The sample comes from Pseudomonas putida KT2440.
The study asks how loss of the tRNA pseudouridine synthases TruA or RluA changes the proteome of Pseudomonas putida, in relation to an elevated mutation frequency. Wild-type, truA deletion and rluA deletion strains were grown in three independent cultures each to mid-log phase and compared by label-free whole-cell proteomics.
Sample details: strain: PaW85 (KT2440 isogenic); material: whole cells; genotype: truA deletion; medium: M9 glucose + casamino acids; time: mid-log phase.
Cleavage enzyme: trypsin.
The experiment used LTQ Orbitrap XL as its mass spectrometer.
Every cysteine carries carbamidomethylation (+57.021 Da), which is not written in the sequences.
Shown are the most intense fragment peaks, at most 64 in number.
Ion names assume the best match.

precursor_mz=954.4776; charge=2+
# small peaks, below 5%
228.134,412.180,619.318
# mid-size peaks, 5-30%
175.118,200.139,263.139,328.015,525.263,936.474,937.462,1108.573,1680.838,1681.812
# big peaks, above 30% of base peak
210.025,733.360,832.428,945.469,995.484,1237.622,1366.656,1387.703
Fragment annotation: y1 175.118 | y6 619.318 | y7 733.360 | y8 832.428 | y9 995.484 | y10 1108.573 | y11 1237.622 | y12 1366.656 | y15 1680.838 | b2 228.134 | b4-NH3 412.180 | b5-NH3 525.263 | a2 200.139 | prec-H2O++ 945.469 | int(YV) 263.139
Rank 1: QVSNLEELYVNGSQTAR, probability 99%
Monoisotopic mass: 1906.9385 Da
Precursor mass error: +1.1 ppm
Share of listed intensity explained: 65%
Backbone bonds with an ion: 9 of 16
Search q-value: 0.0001
Protein: Cysteine desulfurase IscS (iscS, Q88PK8)
Protein's organism: Pseudomonas putida
Order taken from the database: Q1-V2, S3-L5, G12-A16